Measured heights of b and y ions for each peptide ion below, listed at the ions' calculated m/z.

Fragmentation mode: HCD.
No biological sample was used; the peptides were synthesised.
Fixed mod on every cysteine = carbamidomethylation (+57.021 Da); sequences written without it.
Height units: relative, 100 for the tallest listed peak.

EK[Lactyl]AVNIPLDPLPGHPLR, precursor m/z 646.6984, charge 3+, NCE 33
175.119	18 [y1]
261.661	5 [y4^2+]
288.203	5 [y2]
290.172	1 [y5^2+]
330.166	14 [b2]
338.698	31 [y6^2+]
385.256	17 [y3]
401.203	15 [b3]
412.729	2 [b7^2+]
443.767	10 [y8^2+]
469.271	1 [b8^2+]
500.271	6 [b4]
501.280	5 [y9^2+]
522.315	5 [y4]
579.336	8 [y5]
606.348	17 [y11^2+]
614.314	11 [b5]
662.890	2 [y12^2+]
676.389	100 [y6]
727.398	30 [b6]
789.473	7 [y7]
824.451	1 [b7]
886.526	98 [y8]
1001.553	22 [y9]
1052.562	2 [b9]
1114.637	7 [y10]
1211.690	25 [y11]

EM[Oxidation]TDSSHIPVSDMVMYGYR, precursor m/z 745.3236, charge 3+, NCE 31
175.119	47 [y1]
277.085	14 [b2]
338.182	15 [y2]
345.157	3 [y5^2+]
395.204	29 [y3]
402.645	21 [b7^2+]
459.187	24 [b8^2+]
507.713	5 [b9^2+]
558.267	68 [y4]
658.277	13 [b12^2+]
659.302	23 [y11^2+]
667.224	1 [b6]
689.308	100 [y5]
715.844	4 [y12^2+]
788.376	48 [y6]
804.283	12 [b7]
871.405	1 [y15^2+]
917.367	17 [b8]
919.416	20 [y7]
979.443	1 [y17^2+]
1030.426	2 [b18^2+]
1034.443	8 [y8]
1121.475	49 [y9]
1220.544	2 [y10]
1315.547	8 [b12]
1317.597	39 [y11]

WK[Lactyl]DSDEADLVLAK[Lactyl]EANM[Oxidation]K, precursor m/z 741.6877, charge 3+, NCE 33
147.113	9 [y1]
294.148	12 [y2]
387.203	13 [b2]
404.697	7 [y6^2+]
408.191	24 [y3]
417.169	6 [b6^2+]
440.216	5 [y7^2+]
452.688	9 [b7^2+]
479.228	19 [y4]
496.758	6 [y8^2+]
502.230	8 [b3]
510.201	8 [b8^2+]
566.743	5 [b9^2+]
589.262	4 [b4]
608.271	28 [y5]
616.278	3 [b10^2+]
704.289	13 [b5]
808.387	27 [y6]
808.396	27 [b13^2+]
833.331	27 [b6]
879.424	50 [y7]
904.368	7 [b7]
992.508	39 [y8]
1019.395	100 [b8]
1091.577	9 [y9]
1132.479	20 [b9]
1231.548	6 [b10]
1415.669	3 [b12]

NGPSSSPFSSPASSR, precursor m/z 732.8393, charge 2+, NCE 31
172.072	6 [b2]
175.119	11 [y1]
262.151	5 [y2]
269.124	10 [b3]
349.183	3 [y3]
356.156	1 [b4]
443.188	2 [b5]
468.233	11 [y9^2+]
511.749	2 [y10^2+]
517.273	16 [y5]
530.221	8 [b6]
604.305	19 [y6]
647.307	15 [y13^2+]
675.818	4 [y14^2+]
691.337	15 [y7]
774.342	2 [b8]
838.405	4 [y8]
935.458	100 [y9]
1022.490	24 [y10]
1109.522	22 [y11]
1196.554	7 [y12]
1293.607	3 [y13]

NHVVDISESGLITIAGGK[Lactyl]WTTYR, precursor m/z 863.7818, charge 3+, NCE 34
175.119	100 [y1]
338.182	14 [y2]
351.178	18 [b3]
565.273	19 [b5]
663.346	24 [y11^2+]
678.357	22 [b6]
726.357	27 [y5]
983.495	22 [y7]
1038.485	52 [b10]
1040.516	61 [y8]
1111.553	48 [y9]
1151.569	27 [b11]
1224.637	44 [y10]

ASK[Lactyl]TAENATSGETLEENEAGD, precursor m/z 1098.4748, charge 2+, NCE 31
134.045	40 [y1]
159.076	2 [b2]
191.066	93 [y2]
262.103	62 [y3]
359.193	46 [b3]
391.146	42 [y4]
460.240	60 [b4]
505.189	60 [y5]
531.277	37 [b5]
610.276	4 [b12^2+]
634.231	36 [y6]
660.320	63 [b6]
660.799	25 [b13^2+]
763.274	48 [y7]
774.363	54 [b7]
845.400	100 [b8]
876.358	22 [y8]
903.405	18 [b17^2+]
946.448	38 [b9]
967.927	19 [b18^2+]
977.406	24 [y9]
1019.440	1 [y19^2+]
1033.480	12 [b10]
1163.470	27 [y11]
1219.544	20 [b12]
1250.502	13 [y12]
1320.591	20 [b13]
1351.550	7 [y13]
1422.587	7 [y14]
1433.675	8 [b14]
1562.718	9 [b15]
1691.761	5 [b16]
1736.709	1 [y17]